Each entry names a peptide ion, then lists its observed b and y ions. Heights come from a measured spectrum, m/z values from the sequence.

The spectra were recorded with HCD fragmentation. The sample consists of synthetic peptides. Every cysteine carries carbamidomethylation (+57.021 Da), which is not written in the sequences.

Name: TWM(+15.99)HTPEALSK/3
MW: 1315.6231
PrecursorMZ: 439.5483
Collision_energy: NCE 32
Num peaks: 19
147.113 467 y1+
234.145 728 y2+
286.618 102 b4++
288.134 229 b2+
322.684 370 y6++
337.142 57 b5++
347.229 232 y3+
373.208 34 y7++
418.266 433 y4+
435.170 52 b3+
441.738 168 y8++
515.255 228 y9++
547.309 233 y5+
572.229 152 b4+
608.295 77 y10++
644.361 999 y6+
745.409 367 y7+
882.468 186 y8+
970.409 55 b8+

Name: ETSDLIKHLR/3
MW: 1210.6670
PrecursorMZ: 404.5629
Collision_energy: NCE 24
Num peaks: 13
175.119 40 y1+
213.135 49 y3++
231.098 9 b2+
277.182 101 y4++
288.203 70 y2+
333.724 151 y5++
390.266 268 y6++
425.262 236 y3+
447.780 306 y7++
491.296 999 y8++
541.819 154 y9++
553.357 170 y4+
666.441 63 y5+

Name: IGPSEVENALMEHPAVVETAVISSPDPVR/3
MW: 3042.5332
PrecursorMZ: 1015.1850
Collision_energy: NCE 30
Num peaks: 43
171.113 79 b2+
175.119 129 y1+
268.166 125 b3+
355.198 39 b4+
371.240 999 y3+
484.240 125 b5+
583.309 279 b6+
583.320 279 y5+
670.352 253 y6+
704.332 78 b13++
712.351 36 b7+
752.859 72 b14++
757.384 633 y7+
788.377 70 b15++
818.949 91 y16++
837.911 66 b16++
870.468 571 y8+
887.478 119 y17++
897.431 83 b9+
951.967 50 b18++
969.536 384 y9+
1002.491 64 b19++
1010.515 85 b10+
1017.520 88 y19++
1038.009 40 b20++
1040.573 233 y10+
1074.062 121 y20++
1109.580 53 y21++
1141.621 268 y11+
1166.602 118 y22++
1231.118 184 b24++
1231.123 184 y23++
1270.664 297 y12+
1280.657 133 y24++
1337.157 58 b26++
1345.179 39 y25++
1369.732 238 y13+
1388.695 59 y26++
1407.657 84 b13+
1468.801 88 y14+
1539.838 55 y15+
1636.891 359 y16+
1773.949 39 y17+

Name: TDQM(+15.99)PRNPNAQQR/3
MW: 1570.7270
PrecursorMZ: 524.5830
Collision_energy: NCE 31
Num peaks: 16
175.119 20 y1+
217.082 169 b2+
303.178 25 y2+
345.140 112 b3+
357.188 182 y6++
430.190 29 b7++
431.236 67 y3+
492.176 71 b4+
502.273 148 y4+
540.786 999 y9++
614.304 417 y10++
616.316 65 y5+
678.333 582 y11++
713.369 73 y6+
735.847 330 y12++
859.373 88 b7+

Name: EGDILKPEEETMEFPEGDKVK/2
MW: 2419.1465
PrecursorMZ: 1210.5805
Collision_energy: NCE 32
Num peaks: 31
147.113 29 y1+
246.181 60 y2+
302.098 683 b3+
374.276 168 y3+
415.182 795 b4+
489.303 39 y4+
528.266 478 b5+
546.325 185 y5+
590.289 27 y10++
656.361 86 b6+
753.414 50 b7+
772.420 570 y7+
882.903 166 y15++
919.488 283 y8+
946.951 266 y16++
1003.493 63 y17++
1048.531 88 y9+
1060.035 69 y18++
1137.528 49 b20++
1140.542 45 b10+
1146.059 30 y20++
1179.571 89 y10+
1280.619 66 y11+
1372.630 38 b12+
1409.662 79 y12+
1501.673 62 b13+
1538.704 46 y13+
1648.741 93 b14+
1667.747 49 y14+
1764.800 999 y15+
1892.895 80 y16+

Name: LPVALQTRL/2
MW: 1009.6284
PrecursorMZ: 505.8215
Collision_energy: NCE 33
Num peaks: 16
132.102 4 y1+
211.144 177 b2+
288.203 11 y2+
310.213 38 b3+
315.700 8 y5++
381.250 66 b4+
389.251 53 y3+
400.753 5 y7++
440.274 11 b8++
449.279 439 y8++
494.334 7 b5+
517.309 190 y4+
630.393 269 y5+
701.430 999 y6+
800.499 595 y7+
897.552 235 y8+

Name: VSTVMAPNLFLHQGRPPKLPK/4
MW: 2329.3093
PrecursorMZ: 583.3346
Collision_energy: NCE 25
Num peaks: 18
147.113 68 y1+
187.108 145 b2+
244.166 47 y2+
288.155 47 b3+
387.224 28 b4+
581.346 839 y15+++
583.647 999 b16+++
589.301 36 b6+
605.025 343 y16+++
648.705 640 y17+++
681.728 218 y18+++
709.425 104 y12++
715.410 206 y19+++
744.421 146 y20+++
800.397 35 b8+
871.515 335 y15++
907.033 158 y16++
972.554 181 y17++

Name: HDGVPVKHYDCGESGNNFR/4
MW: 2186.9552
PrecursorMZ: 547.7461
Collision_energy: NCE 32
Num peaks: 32
127.050 19 b2++
175.119 102 y1+
253.093 274 b2+
253.622 108 b5++
275.640 17 y4++
304.151 10 y5++
310.115 126 b3+
322.187 131 y2+
347.667 60 y6++
383.521 82 b10+++
409.183 755 b4+
435.733 42 b8++
436.230 254 y3+
436.865 13 b11+++
455.872 90 b12+++
498.886 124 b13+++
506.236 41 b5+
517.264 56 b9++
527.897 54 b14+++
550.273 302 y4+
574.778 204 b10++
593.934 18 y15+++
605.304 70 b6+
607.295 613 y5+
654.793 65 b11++
683.304 258 b12++
684.306 62 y18+++
694.327 999 y6+
733.399 42 b7+
747.825 136 b13++
823.369 91 y7+
880.391 64 y8+